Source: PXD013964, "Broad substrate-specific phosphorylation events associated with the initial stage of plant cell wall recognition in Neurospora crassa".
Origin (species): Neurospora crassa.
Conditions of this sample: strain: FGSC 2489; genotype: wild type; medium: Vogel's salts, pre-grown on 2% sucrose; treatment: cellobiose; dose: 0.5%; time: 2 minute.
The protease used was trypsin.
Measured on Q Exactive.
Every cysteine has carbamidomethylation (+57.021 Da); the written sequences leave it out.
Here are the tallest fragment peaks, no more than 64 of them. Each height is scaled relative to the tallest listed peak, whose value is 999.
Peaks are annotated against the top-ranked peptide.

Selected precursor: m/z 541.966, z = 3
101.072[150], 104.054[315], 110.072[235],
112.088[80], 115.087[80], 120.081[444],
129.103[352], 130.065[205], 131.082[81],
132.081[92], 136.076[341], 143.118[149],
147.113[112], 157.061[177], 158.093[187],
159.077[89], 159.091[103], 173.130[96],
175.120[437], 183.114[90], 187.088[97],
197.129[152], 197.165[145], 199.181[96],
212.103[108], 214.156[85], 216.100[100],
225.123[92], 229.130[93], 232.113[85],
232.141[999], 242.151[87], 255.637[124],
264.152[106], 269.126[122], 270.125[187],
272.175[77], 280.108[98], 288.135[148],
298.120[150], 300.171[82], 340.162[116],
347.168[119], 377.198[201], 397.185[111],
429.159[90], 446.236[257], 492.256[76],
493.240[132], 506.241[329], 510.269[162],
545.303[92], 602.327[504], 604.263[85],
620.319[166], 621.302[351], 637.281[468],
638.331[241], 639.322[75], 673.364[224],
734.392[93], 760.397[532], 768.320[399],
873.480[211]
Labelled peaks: 175.120 [y1], 232.141 [y2], 347.168 [y3], 446.236 [y4], 545.303 [y5], 602.327 [y6], 673.364 [y7], 760.397 [y8], 873.480 [y9], 242.151 [b2], 510.269 [b5], 638.331 [b6], 158.093 [y1-NH3], 264.152 [y5-H2O++], 225.123 [b2-NH3], 492.256 [b5-H2O], 493.240 [b5-NH3], 620.319 [b6-H2O], 621.302 [b6-NH3], 734.392 [b7-NH3], 101.072 [a1], 214.156 [a2], 131.082 [internal-SA-CO], 159.077 [internal-SA], 212.103 [internal-PN], 216.100 [internal-SAG], 269.126 [internal-GPN], 340.162 [internal-PNQ], 397.185 [internal-GPNQ], 112.088 [R-NH3 immonium]
Candidate: QLGPNQILSAGVVDGR
Confidence: near certain
Theoretical neutral mass: 1622.8740 Da
Cleavages seen: 12 of 15
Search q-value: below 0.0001
Organism: Neurospora crassa
Precursor neutral mass: 1622.876 Da
Order taken from the database: Q1-L2, G3-N5